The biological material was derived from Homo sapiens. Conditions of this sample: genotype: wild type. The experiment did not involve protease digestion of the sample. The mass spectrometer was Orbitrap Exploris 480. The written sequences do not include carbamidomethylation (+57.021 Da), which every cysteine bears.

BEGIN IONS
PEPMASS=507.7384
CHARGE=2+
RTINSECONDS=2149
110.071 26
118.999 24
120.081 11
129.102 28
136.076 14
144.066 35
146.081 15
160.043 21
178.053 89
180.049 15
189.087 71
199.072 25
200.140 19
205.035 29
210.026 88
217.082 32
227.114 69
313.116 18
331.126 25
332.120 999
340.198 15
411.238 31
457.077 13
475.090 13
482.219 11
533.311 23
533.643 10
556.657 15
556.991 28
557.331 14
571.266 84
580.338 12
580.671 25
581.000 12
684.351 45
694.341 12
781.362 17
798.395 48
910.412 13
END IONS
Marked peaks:
* 227.114 = y2 +HA
* 340.198 = y3 +I
* 411.238 = y4 +A
* 571.266 = y5 +C
* 684.351 = y6 +L
* 798.395 = y7 +N
* 217.082 = b2 +DT
* 331.126 = b3 +N
* 781.362 = y7-NH3
* 199.072 = b2-H2O
* 313.116 = b3-H2O
* 189.087 = a2
* 482.219 = int(CAIH)
* 110.071 = imm H
Assignment: DTNLCAIHA
Conf.: confident, 99%
Other candidates: n/a
PTMs: only the fixed ones; Molecular formula: C41H67N13O15S; Precursor error: +2.2 ppm; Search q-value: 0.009; Residues the ladder does not order: D1-T2, H8-A9